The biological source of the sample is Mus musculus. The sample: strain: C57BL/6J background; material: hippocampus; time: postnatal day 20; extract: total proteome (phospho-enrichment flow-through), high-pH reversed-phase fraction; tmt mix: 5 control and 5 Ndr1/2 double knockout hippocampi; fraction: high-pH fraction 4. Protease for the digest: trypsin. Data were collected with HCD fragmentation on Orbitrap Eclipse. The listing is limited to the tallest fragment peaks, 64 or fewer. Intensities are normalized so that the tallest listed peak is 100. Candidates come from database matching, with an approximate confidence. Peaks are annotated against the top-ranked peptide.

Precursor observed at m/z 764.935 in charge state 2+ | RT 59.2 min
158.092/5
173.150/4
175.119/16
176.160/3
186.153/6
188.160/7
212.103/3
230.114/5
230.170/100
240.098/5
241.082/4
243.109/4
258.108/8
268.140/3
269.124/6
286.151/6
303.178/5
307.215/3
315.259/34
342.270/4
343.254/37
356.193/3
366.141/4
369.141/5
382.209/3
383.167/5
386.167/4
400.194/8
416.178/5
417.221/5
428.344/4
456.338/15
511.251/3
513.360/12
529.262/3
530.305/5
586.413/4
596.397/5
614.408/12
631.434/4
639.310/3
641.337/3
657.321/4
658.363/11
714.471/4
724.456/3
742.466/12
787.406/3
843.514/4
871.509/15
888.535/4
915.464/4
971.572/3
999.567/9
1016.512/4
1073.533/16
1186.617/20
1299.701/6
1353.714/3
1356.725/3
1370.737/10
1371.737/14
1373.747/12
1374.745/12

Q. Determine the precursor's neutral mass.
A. 1527.855 Da, from (m/z − 1.00728) × 2.

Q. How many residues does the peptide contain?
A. Residues: 11.

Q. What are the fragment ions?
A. 175.119 -> y1; 303.178 -> y2; 417.221 -> y3; 530.305 -> y4; 658.363 -> y5; 787.406 -> y6; 915.464 -> y7; 1016.512 -> y8; 1073.533 -> y9; 1186.617 -> y10; 343.254 -> b1; 456.338 -> b2; 513.360 -> b3; 614.408 -> b4; 742.466 -> b5; 871.509 -> b6; 999.567 -> b7; 158.092 -> y1-NH3; 286.151 -> y2-NH3; 400.194 -> y3-NH3; 641.337 -> y5-NH3; 596.397 -> b4-H2O; 724.456 -> b5-H2O; 315.259 -> a1; 428.344 -> a2; 586.413 -> a4; 714.471 -> a5; 843.514 -> a6; 971.572 -> a7; 212.103 -> int(TQ-H2O); 230.114 -> int(TQ); 240.098 -> int(QE-H2O); 243.109 -> int(NQ); 258.108 -> int(QE); 356.193 -> int(QLN); 386.167 -> int(QEQ); 416.178 -> int(GTQE); 230.170 -> tag ion

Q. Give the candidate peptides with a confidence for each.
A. [+229.1629]-IIGTQEQLNQR
Reliability: confident
Other candidates: none in contention

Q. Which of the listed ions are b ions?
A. b1, b2, b3, b4, b5, b6 and b7.

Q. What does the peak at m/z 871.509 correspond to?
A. The signal at m/z 871.509 corresponds to b6, namely the first 6 residues (IIGTQE), charge 1+.

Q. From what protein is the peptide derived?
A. Spectrin beta chain (Sptbn2, Q68FG2), residues 929 to 939.